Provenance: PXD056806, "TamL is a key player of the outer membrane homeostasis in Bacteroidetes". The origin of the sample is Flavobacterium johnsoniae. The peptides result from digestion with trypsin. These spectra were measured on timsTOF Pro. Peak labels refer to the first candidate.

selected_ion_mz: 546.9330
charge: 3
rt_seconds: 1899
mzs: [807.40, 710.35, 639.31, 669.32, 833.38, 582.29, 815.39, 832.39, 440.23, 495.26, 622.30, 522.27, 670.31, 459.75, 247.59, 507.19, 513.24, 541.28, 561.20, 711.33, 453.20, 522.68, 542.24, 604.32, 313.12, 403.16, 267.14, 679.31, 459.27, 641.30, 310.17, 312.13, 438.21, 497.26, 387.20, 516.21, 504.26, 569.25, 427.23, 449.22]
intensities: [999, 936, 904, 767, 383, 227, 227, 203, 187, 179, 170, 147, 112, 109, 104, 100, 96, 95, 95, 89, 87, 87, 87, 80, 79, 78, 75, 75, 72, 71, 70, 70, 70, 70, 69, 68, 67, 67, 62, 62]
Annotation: 310.17 (y2 +YK) | 495.26 (y4 +GQ) | 582.29 (y5 +S) | 639.31 (y6 +G) | 710.35 (y7 +A) | 807.40 (y8 +P) | 669.32 (b5) | 832.39 (b6 +Y) | 522.27 (b4-H2O)
Peptide: KYFTEYPAGSGQYK
Assignment confidence: 99%
Theoretical neutral mass: 1637.7726 Da; Mass error: +2.8 ppm; Share of listed intensity explained: 58%; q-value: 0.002; From protein: RagB/SusD domain protein (Fjoh_0404, A5FMX2); Position in protein: 299-312; Protein's organism: Flavobacterium johnsoniae; Specificity: one end was not made by the enzyme